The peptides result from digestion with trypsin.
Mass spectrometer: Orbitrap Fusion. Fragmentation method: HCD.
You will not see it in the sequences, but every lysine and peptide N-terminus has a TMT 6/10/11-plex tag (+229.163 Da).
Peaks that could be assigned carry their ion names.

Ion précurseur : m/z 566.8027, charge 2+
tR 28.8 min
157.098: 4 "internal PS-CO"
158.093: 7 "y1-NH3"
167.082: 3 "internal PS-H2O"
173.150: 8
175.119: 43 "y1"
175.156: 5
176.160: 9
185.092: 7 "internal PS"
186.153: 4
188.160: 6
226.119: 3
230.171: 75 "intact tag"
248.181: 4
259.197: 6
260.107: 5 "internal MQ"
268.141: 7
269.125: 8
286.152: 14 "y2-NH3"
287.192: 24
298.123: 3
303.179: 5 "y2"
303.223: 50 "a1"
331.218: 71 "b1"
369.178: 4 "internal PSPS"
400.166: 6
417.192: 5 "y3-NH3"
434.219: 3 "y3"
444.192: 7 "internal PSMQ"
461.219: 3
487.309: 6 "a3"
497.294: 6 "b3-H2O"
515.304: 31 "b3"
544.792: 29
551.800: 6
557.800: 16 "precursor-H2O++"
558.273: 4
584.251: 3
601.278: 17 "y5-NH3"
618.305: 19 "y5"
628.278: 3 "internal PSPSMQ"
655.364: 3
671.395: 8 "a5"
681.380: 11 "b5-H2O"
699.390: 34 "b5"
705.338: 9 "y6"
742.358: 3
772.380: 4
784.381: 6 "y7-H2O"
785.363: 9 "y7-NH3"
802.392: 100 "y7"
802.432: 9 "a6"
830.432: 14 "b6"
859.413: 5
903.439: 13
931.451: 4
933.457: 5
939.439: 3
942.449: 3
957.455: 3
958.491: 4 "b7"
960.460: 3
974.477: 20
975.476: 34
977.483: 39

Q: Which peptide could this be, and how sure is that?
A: TPSPSMQR - confident

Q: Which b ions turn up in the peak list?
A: b1, b3, b5, b6 and b7.

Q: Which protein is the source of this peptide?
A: Uncharacterized protein, isoform G (CG6239, M9NE59), residues 533 to 540.

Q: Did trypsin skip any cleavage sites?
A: None were missed.

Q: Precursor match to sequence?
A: The calculated m/z is 566.8027, so the error is -0.1 ppm.